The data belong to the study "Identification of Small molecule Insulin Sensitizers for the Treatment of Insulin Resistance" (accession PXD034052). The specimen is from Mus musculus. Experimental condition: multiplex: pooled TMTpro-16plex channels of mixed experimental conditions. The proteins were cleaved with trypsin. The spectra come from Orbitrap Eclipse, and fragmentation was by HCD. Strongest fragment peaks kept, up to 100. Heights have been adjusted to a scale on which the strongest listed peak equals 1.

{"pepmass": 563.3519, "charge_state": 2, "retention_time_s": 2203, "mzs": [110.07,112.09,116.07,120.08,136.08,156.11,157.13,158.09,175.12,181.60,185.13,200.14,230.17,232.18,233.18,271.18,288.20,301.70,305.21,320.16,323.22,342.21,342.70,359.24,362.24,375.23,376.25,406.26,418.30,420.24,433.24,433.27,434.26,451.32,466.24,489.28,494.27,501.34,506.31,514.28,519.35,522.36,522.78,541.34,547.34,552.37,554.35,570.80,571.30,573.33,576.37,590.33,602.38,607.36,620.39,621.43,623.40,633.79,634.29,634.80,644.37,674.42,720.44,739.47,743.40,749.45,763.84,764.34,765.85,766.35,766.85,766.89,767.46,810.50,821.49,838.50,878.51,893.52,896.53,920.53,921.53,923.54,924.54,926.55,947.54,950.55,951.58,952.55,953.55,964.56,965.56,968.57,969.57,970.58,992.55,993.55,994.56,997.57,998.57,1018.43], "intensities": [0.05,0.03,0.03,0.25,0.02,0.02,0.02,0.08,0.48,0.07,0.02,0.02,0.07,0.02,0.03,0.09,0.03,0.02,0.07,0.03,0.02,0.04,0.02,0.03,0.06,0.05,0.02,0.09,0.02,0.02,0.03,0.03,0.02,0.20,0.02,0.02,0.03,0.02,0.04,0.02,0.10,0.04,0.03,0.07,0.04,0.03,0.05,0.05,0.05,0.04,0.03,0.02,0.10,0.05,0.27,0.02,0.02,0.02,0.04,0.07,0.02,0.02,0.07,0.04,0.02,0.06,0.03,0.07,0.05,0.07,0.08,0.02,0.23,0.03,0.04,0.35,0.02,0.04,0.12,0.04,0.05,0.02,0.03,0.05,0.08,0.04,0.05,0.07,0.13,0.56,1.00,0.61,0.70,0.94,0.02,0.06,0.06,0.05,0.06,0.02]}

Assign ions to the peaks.
175.12 y1 +R, 288.20 y2 +L, 359.24 y3 +A, 506.31 y4 +F, 607.36 y5 +T, 720.44 y6 +L, 406.26 b1 +[+304.2071]-T, 519.35 b2 +L, 620.39 b3 +T, 767.46 b4 +F, 838.50 b5 +A, 951.58 b6 +L, 158.09 y1-NH3, 271.18 y2-NH3, 342.21 y3-NH3, 489.28 y4-NH3, 590.33 y5-NH3, 501.34 b2-H2O, 602.38 b3-H2O, 749.45 b4-H2O, 739.47 a4, 810.50 a5, 554.35 precursor-H2O^2, 320.16 internal-TFA, 433.24 internal-LTFA, 112.09 imm(R-NH3), 120.08 imm(F), 305.21 cleaved tag

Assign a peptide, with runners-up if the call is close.
#1 [+304.2071]-TLTFALR: near certain

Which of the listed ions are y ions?
y1, y2, y3, y4, y5 and y6.

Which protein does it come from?
m7GpppX diphosphatase (Dcps, Q9DAR7), residues 315 to 321.

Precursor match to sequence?
The calculated value is m/z 563.3512, and the resulting error is +1.3 ppm.

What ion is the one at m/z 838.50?
The peak at m/z 838.50 is the ion b5, which here means the first 5 residues (TLTFA), charge 1+.